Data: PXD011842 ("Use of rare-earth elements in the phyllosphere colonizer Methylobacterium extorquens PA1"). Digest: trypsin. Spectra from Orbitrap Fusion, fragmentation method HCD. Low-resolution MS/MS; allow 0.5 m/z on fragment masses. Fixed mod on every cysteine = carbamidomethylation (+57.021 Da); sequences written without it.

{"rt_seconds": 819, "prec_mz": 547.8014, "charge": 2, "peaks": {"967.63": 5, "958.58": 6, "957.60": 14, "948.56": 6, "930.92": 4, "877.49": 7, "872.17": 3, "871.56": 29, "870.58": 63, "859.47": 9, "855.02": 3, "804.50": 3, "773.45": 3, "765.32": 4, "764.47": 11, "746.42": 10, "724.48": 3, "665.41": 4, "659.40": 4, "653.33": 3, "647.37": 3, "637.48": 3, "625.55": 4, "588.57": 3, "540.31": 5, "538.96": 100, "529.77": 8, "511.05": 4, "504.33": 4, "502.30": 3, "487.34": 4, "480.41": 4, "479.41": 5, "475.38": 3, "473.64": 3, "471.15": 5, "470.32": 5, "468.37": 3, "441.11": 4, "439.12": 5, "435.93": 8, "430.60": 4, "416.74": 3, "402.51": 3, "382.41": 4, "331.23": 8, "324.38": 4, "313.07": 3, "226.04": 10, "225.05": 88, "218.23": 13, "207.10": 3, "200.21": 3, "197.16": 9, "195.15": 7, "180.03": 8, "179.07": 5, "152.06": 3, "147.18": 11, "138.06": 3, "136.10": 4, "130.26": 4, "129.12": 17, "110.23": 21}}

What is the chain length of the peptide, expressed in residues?
Residue count: 11.

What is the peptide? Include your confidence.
{"HSPNATGVLAK": "almost certain"}

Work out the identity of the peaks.
129.12 [y1-H2O] | 147.18 [y1] | 197.16 [a2] | 200.21 [y2-H2O] | 207.10 [b2-H2O] | 218.23 [y2] | 225.05 [b2] | 331.23 [y3] | 435.93 [y9++] | 487.34 [y5] | 538.96 [parent-H2O++] | 588.57 [y6] | 647.37 [b7-H2O] | 659.40 [y7] | 665.41 [b7] | 746.42 [b8-H2O] | 764.47 [b8] | 765.32 [b8 iso1] | 773.45 [y8] | 859.47 [b9-H2O] | 870.58 [y9] | 871.56 [y9 iso1] | 877.49 [b9] | 948.56 [b10] | 957.60 [y10] | 958.58 [y10 iso1]

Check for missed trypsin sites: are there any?
The peptide contains none.

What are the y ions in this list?
y1, y2, y3, y5, y6, y7, y8, y9 and y10.

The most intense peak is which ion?
The peak at m/z 538.96 is parent-H2O++: the whole peptide after loss of water.

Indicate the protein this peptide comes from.
23S rRNA (Guanosine(2251)-2'-O)-methyltransferase RlmB (rlmB, A0AAX3WI13), residues 152 to 162; number of other genes with the same peptide: 2.